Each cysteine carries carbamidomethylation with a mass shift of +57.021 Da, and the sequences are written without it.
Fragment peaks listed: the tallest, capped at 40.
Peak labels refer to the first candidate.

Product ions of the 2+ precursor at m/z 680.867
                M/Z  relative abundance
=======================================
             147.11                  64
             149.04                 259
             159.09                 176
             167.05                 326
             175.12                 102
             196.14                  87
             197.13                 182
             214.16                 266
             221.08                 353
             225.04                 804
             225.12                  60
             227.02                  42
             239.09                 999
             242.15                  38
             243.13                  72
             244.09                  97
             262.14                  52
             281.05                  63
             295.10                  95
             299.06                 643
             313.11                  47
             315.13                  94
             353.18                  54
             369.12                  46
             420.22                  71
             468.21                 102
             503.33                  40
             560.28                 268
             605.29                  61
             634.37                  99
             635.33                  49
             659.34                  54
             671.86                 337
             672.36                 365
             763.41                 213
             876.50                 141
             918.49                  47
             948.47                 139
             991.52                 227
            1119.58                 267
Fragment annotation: 147.11 y(1), 214.16 a(2), 225.12 b(2)-NH3, 242.15 b(2), 353.18 b(3)-NH3, 468.21 b(4)-NH3, 503.33 y(4), 634.37 y(5), 671.86 prec-H2O++, 672.36 prec-NH3++, 763.41 y(6), 876.50 y(7), 991.52 y(8), 1119.58 y(9)
Top candidate: QIQDLEMSLRK (almost certain, 99%)
Modified residues: none
Calculated monoisotopic mass: 1359.7180 Da
Explained intensity: 30%
Bonds covered: 7 of 10
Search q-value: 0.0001
Precursor neutral mass: 1359.719 Da

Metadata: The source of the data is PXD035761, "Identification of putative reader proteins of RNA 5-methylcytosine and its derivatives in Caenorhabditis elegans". Species: Caenorhabditis elegans. Sample conditions: material: whole worm lysate, RNA bait pulldown; time: gravid adult; medium: NGM plates with E. coli HB101. enzyme=trypsin. The experiment used Q Exactive as its mass spectrometer. Fragment peaks have been charge-reduced to 1+ wherever their charge could be determined.